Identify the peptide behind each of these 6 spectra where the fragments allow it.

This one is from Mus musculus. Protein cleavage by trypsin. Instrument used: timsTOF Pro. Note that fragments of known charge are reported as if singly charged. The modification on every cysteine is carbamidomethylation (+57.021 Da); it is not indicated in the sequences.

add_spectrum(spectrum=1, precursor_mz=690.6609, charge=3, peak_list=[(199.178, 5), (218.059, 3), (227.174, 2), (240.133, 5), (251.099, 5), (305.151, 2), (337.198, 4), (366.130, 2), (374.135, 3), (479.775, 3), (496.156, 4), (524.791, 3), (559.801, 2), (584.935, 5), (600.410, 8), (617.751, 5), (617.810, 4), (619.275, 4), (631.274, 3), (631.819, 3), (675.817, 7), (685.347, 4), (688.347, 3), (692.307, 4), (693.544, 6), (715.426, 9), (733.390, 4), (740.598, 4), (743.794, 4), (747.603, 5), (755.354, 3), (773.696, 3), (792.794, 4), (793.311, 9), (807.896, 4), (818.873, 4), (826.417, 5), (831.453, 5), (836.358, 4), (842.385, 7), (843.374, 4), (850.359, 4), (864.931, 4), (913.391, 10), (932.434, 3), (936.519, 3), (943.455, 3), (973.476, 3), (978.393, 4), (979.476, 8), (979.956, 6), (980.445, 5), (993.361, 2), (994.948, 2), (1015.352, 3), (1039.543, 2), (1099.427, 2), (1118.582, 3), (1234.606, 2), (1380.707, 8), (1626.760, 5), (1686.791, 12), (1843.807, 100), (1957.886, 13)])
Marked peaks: 199.178 -> a2, 218.059 -> CG internal, 227.174 -> b2, 479.775 -> y8++, 559.801 -> y9++, 600.410 -> y5, 715.426 -> y6, 842.385 -> y14++, 913.391 -> y15-H2O++, 1118.582 -> y9, 1626.760 -> y13, 1843.807 -> y15
Candidate: LICGFMDDCKN[Deamidated]DINLLK
Posterior probability: 75%
Could also be: something else [25%]

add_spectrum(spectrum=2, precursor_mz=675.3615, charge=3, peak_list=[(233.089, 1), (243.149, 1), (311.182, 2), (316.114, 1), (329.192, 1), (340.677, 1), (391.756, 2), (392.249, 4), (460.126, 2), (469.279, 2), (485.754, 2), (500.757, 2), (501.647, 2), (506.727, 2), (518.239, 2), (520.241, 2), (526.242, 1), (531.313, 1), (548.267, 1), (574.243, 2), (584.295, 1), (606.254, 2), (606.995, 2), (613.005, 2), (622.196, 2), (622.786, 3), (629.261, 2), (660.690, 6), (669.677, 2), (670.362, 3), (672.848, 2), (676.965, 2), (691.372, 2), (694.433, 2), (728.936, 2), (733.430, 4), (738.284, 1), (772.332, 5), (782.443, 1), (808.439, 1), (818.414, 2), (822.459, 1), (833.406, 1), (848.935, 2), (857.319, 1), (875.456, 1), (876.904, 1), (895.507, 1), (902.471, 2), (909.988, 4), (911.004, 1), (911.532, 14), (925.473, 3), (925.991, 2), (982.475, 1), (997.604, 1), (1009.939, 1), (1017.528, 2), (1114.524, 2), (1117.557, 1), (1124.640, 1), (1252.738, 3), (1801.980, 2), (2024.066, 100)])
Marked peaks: 243.149 -> y4++, 311.182 -> y3-H2O, 329.192 -> y3, 391.756 -> y7++, 548.267 -> b10-H2O++, 669.677 -> prec-NH3+++, 694.433 -> y6-NH3, 772.332 -> b7, 909.988 -> y16-NH3++, 911.532 -> y8, 925.473 -> b17++, 1252.738 -> y11, 2024.066 -> prec
Candidate: GMTNRPDLIDEALLRPGR
Posterior probability: 85%
Could also be: something else [15%]
Modifications: none; Calculated mass: 2023.0633 Da

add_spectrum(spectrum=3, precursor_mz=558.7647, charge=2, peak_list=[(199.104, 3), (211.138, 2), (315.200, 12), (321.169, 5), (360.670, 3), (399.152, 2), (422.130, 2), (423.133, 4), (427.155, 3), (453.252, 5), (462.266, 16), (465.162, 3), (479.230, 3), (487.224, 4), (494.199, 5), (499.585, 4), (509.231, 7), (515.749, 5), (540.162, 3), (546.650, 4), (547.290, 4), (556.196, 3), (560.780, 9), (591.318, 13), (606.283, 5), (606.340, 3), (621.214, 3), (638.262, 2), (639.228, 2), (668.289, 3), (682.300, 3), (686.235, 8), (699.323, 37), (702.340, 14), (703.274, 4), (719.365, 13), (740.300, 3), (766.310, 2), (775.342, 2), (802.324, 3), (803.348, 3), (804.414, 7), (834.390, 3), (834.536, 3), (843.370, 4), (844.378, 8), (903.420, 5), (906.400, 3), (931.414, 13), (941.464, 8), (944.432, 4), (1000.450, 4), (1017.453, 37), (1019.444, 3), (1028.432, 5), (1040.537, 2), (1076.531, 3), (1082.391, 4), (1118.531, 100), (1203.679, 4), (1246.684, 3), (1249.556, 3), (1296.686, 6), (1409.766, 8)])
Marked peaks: 315.200 -> y3, 427.155 -> NS[Dehydrated]DQ internal, 462.266 -> y4, 509.231 -> y9++, 702.340 -> y6-NH3, 719.365 -> y6, 802.324 -> b7, 834.390 -> y7, 903.420 -> y8, 1017.453 -> y9
Candidate: VNS[Dehydrated]DQEFPAK
Posterior probability: 85%
Could also be: something else [15%]
Modifications: dehydration on S3; Calculated mass: 1115.5247 Da

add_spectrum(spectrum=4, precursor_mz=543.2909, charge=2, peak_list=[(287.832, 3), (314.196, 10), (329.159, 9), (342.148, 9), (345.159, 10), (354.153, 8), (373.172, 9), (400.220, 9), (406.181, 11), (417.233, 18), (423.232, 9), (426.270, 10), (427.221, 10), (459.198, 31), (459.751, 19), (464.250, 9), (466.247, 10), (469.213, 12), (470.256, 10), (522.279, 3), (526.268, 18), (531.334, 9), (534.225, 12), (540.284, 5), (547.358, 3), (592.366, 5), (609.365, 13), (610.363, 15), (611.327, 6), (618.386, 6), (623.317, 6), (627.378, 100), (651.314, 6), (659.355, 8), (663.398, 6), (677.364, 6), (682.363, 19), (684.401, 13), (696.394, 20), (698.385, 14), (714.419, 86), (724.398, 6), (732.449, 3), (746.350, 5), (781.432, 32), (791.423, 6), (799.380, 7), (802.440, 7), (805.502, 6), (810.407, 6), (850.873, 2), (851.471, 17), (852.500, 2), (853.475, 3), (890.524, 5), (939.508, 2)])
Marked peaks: 314.196 -> y5++, 354.153 -> b3-H2O, 400.220 -> y3-NH3, 417.233 -> y7-H2O++, 427.221 -> SPIE internal, 459.198 -> b4, 609.365 -> y5-H2O, 610.363 -> y5-NH3, 627.378 -> y5, 651.314 -> b6-H2O, 696.394 -> y6-H2O, 714.419 -> y6, 851.471 -> y7
Candidate: FSHSPIELR
Posterior probability: 30%
Could also be: something else [70%]

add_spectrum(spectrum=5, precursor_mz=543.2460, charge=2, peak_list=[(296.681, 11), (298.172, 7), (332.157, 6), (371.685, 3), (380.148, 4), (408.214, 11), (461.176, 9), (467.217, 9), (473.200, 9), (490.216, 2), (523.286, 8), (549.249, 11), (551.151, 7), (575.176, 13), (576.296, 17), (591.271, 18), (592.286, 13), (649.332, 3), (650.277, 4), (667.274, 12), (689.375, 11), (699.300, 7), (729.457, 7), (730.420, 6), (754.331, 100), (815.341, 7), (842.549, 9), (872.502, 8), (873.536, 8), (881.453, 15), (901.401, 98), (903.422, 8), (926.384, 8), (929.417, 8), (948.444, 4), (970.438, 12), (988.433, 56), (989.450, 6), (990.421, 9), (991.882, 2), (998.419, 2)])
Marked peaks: 332.157 -> b3, 473.200 -> y4-NH3, 490.216 -> y4, 591.271 -> y5, 754.331 -> y6, 901.401 -> y7, 988.433 -> y8
Candidate: PSFYTDAER
Posterior probability: 99%
Could also be: none
Modifications: none; Calculated mass: 1084.4825 Da

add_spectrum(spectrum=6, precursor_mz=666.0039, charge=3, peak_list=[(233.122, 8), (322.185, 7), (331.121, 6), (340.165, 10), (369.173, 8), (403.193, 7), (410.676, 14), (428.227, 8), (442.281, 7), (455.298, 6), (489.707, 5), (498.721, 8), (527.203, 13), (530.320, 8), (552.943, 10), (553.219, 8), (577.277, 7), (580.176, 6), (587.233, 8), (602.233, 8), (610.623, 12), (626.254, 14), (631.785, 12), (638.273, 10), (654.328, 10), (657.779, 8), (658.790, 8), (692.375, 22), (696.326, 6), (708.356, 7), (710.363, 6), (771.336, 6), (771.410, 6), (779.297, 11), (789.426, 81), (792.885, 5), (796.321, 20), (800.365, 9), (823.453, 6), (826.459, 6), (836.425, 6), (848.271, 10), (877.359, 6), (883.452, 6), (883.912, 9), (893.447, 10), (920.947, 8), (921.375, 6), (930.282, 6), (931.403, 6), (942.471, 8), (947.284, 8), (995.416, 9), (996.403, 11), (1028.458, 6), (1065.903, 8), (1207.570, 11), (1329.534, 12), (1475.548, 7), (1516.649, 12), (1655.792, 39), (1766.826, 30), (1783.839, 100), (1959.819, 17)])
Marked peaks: 442.281 -> y4, 498.721 -> y9-NH3++, 692.375 -> y6, 771.410 -> y7-H2O, 789.426 -> y7, 792.885 -> y14++, 883.912 -> y16-NH3++, 1207.570 -> b11, 1655.792 -> y15, 1766.826 -> y16-NH3, 1783.839 -> y16
Candidate: LVQAAQMLQSDPYSVPAR plus a sodium ion in place of a proton (+21.982 Da), site not determined
Posterior probability: 25%
Could also be: something else [75%]